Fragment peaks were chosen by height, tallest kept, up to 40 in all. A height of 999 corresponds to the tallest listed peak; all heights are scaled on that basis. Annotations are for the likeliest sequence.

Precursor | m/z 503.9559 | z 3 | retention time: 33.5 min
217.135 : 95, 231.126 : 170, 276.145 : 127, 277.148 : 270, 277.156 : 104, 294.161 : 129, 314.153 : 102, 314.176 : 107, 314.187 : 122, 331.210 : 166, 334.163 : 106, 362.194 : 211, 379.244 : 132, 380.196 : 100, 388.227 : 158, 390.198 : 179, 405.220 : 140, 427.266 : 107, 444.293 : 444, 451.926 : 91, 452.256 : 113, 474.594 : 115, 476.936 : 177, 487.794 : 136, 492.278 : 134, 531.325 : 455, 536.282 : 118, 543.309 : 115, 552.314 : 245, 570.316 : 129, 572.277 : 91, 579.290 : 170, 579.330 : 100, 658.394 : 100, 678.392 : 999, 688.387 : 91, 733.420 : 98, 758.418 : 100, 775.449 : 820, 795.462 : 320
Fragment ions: y3 +GVR = 331.210, y4 +I = 444.293, y5 +S = 531.325, y6 +F = 678.392, y7 +P = 775.449, y7(2+) = 388.227, y9(2+) +AK = 487.794, y10(2+) +E = 552.314, y12(3+) +HI = 451.926, b3 +GVH = 294.161, b5 +IE = 536.282, y3-NH3 = 314.187, y4-NH3 = 427.266, y7-NH3 = 758.418, y10-H2O(2+) = 543.309, b3-H2O = 276.145, y12(3+)+i = 452.256
Plausible peptides:
- GVHIEAKPFSIGVR (confidence 0.99)
Chemical formula: C69H112N20O18
Theoretical neutral mass: 1508.8463 Da
Source protein: FAD-dependent dehydrogenase (CCNA_01490, A0A0H3C7H0)
Position in protein: 283-296
Protein's organism: Caulobacter vibrioides
Residues the ladder does not order: G1-V2, A6-K7, G12-R14

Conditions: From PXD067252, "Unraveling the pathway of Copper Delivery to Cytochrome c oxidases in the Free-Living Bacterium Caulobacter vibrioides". Source species: Caulobacter vibrioides NA1000. Recorded for this sample: strain: NA1000; material: whole cells. The proteins were cleaved with trypsin. Acquisition was done on timsTOF Pro.